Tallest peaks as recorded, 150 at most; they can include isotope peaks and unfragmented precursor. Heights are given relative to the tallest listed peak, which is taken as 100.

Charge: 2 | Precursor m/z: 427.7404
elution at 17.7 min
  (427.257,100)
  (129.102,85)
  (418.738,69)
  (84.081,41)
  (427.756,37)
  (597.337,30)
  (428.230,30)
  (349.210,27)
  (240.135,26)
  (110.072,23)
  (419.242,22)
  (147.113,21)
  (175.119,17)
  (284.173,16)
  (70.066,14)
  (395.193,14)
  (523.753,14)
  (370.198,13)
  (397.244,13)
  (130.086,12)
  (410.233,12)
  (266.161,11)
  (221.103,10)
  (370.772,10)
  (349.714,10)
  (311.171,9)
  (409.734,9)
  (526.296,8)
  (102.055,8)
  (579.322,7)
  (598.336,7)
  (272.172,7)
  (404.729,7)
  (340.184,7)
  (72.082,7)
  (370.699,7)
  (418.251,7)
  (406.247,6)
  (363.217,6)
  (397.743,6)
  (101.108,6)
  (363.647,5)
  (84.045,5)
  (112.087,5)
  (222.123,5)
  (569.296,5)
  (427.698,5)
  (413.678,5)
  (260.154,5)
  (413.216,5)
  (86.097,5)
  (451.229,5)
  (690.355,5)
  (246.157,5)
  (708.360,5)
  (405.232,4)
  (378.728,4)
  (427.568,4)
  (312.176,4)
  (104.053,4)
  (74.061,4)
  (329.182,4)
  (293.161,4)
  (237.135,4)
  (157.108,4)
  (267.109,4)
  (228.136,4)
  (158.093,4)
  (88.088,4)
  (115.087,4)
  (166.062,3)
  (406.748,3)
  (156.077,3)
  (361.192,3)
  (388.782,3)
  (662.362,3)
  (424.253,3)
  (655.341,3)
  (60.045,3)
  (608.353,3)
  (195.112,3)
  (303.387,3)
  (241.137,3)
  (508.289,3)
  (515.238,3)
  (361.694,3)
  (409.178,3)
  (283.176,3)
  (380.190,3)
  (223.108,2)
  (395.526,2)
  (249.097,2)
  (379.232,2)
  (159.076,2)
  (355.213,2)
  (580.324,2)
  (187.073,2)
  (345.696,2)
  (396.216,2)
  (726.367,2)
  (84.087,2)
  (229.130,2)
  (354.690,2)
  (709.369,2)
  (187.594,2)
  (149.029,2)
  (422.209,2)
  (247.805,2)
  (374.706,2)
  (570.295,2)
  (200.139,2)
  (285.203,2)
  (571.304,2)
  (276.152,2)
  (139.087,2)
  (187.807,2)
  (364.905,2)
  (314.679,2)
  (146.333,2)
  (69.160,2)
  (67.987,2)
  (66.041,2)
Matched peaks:
147.11 → y1+
284.17 → y2+
413.22 → y3+
526.30 → y4+
597.34 → y5+
363.22 → y6++
329.18 → b3+
708.36 → b6+
354.69 → b6++
129.10 → y1-H2O+
130.09 → y1-NH3+
266.16 → y2-H2O+
508.29 → y4-H2O+
579.32 → y5-H2O+
240.14 → b2-H2O+
311.17 → b3-H2O+
424.25 → b4-H2O+
690.36 → b6-H2O+
102.06 → a1+
418.74 → precursor-H2O++
380.19 → internal LEH
451.23 → internal ALEH
84.05 → imm(E-H2O)
84.08 → imm(K-NH3)
86.10 → imm(L/I)
101.11 → imm(K)
110.07 → imm(H)
241.14 → b2-H2O+ iso1
312.18 → b3-H2O+ iso1
419.24 → precursor-H2O++ iso1
580.32 → y5-H2O+ iso1
598.34 → y5+ iso1
709.37 → b6+ iso1
Match: EKALEHK
Conf.: 90%
Modifications: none | Theoretical neutral mass: 853.4658 Da | Precursor mass error: +0.6 ppm

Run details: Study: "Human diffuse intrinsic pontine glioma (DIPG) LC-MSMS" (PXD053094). The analysed material came from Homo sapiens. Digestion of the proteins employed trypsin. Fragmentation: HCD; instrument: Q Exactive HF.